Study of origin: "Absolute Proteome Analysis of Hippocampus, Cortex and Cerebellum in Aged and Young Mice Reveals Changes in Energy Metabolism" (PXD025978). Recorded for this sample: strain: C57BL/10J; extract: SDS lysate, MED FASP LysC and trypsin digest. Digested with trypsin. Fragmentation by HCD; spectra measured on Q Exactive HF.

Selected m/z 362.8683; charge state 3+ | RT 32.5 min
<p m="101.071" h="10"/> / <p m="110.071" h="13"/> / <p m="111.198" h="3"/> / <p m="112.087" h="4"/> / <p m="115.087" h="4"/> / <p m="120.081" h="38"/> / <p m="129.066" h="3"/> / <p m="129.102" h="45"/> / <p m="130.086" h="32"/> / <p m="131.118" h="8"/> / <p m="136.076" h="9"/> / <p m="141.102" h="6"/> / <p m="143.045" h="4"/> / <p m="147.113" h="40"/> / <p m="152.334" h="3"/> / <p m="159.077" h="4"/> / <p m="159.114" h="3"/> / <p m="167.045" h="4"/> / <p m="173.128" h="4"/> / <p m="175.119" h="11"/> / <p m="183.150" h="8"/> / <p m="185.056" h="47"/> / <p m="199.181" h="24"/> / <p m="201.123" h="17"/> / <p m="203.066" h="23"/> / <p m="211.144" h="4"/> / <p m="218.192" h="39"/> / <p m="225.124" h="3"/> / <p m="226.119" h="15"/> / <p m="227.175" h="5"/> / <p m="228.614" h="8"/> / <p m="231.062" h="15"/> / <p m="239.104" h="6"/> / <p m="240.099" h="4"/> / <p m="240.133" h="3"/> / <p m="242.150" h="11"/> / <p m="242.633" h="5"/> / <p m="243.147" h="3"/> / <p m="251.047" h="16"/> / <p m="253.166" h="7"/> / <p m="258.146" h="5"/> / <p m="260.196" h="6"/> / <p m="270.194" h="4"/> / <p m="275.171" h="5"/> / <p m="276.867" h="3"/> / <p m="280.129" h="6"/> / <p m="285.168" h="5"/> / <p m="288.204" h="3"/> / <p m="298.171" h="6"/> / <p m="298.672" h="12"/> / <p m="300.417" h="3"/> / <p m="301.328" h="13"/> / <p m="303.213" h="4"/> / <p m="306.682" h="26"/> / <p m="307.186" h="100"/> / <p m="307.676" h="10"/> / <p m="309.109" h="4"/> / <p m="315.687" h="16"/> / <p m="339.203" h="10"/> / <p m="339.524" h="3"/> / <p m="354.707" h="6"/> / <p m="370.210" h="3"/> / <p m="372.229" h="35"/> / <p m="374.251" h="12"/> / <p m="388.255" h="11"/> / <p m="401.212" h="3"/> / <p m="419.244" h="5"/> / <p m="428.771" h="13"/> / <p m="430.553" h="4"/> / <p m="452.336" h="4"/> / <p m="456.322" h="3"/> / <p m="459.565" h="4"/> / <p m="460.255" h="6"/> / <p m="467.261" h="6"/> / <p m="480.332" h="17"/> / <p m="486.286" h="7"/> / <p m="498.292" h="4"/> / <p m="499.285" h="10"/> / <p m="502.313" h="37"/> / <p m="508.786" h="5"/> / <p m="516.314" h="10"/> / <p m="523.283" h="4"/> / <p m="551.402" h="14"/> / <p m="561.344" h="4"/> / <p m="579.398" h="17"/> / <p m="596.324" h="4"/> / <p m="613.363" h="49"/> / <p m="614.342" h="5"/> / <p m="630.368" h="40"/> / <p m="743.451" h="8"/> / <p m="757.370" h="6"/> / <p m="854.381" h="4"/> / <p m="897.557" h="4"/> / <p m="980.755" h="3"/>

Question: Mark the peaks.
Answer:
y1: 147.113
y2: 303.213
y3: 374.251
y4: 502.313
y5: 630.368
y5^2: 315.687
y6: 743.451
y6^2: 372.229
y7^2: 428.771
y8^2: 486.286
b2: 231.062
y1-H2O: 129.102
y1-NH3: 130.086
y4-NH3^2: 243.147
a2: 203.066
LQQ internal: 370.210
imm(Q): 101.071
imm(R-NH3): 112.087

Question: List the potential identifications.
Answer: DDLLQQARK (high)

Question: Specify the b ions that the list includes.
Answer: b2.

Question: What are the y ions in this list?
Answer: y1, y2, y3, y4, y5, y6, y7 and y8.